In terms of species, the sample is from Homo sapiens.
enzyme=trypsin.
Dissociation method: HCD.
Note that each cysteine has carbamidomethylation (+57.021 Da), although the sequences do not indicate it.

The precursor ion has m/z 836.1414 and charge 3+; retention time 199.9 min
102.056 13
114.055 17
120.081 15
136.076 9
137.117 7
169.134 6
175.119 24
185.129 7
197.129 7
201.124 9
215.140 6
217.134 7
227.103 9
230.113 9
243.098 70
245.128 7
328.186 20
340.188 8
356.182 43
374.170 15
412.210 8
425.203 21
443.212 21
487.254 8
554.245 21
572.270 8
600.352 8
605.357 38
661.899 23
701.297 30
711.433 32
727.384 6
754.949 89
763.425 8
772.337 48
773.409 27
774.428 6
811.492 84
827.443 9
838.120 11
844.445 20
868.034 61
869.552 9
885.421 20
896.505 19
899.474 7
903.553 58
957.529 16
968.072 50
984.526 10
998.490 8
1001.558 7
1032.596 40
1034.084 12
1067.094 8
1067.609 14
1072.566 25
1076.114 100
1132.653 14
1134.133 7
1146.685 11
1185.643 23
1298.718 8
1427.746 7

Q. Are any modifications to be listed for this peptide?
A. Yes, list acetylation on the N-terminus.

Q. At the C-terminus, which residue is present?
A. Arginine, symbol R.

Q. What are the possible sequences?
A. [+42.0106]-AELSEEALLSVLPTIRVPKAGDR [99%]

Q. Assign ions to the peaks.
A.
1076.114 → y20++
754.949 → y14++
811.492 → y15++
243.098 → b2
868.034 → y16++
903.553 → y17++
968.072 → y18++
772.337 → b7
356.182 → b3
1032.596 → y19++
605.357 → y11++
711.433 → y13++
701.297 → b6
175.119 → y1
661.899 → y12++
443.212 → b4
425.203 → b4-H2O
554.245 → b5-H2O
328.186 → a3
885.421 → b8
114.055 → b1
1132.653 → y21++
102.056 → imm E
201.124 → int. LS
197.129 → int. VP
185.129 → int. AL
215.140 → int. TI
169.134 → int. VP-CO

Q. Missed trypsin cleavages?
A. Missed sites: 2, after R16 and K19.

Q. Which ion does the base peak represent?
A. m/z 1076.114 is due to y20++, that is, the last 20 residues (SEEALLSVLPTIRVPKAGDR), charge 2+.